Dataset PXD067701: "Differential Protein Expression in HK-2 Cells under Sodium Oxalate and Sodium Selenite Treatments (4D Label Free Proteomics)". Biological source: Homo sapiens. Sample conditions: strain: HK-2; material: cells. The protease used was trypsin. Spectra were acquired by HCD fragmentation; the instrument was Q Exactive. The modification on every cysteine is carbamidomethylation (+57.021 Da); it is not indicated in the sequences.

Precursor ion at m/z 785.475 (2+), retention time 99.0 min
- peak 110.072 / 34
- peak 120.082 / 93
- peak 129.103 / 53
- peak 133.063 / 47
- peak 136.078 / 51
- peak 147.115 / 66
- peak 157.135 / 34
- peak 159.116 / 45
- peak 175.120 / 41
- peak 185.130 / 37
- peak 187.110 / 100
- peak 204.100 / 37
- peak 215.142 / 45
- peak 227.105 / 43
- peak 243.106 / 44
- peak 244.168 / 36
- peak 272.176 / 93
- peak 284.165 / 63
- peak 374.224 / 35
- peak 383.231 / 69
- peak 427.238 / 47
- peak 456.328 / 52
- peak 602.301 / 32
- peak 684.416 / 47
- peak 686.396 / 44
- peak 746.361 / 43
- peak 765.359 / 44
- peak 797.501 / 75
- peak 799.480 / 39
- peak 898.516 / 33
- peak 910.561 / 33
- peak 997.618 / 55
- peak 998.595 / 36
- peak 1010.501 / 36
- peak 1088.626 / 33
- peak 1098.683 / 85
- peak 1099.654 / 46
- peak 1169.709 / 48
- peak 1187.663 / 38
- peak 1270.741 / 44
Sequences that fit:
1) SVLTATSILNNPIVK - 0.99
Modified residues: none; Formula: C70H124N18O22; Monoisotopic mass: 1568.9138 Da; Cleavages seen: 9 of 14; Protein match: DBIRD complex subunit ZNF326 (ZNF326, Q5BKZ1); Location: 445-459
Peak annotations: 147.115 y1, 456.328 y4, 684.416 y6, 797.501 y7, 997.618 y9, 1098.683 y10, 1169.709 y11, 1270.741 y12, 187.110 b2, 129.103 y1-H2O, 383.231 b4-H2O, 159.116 a2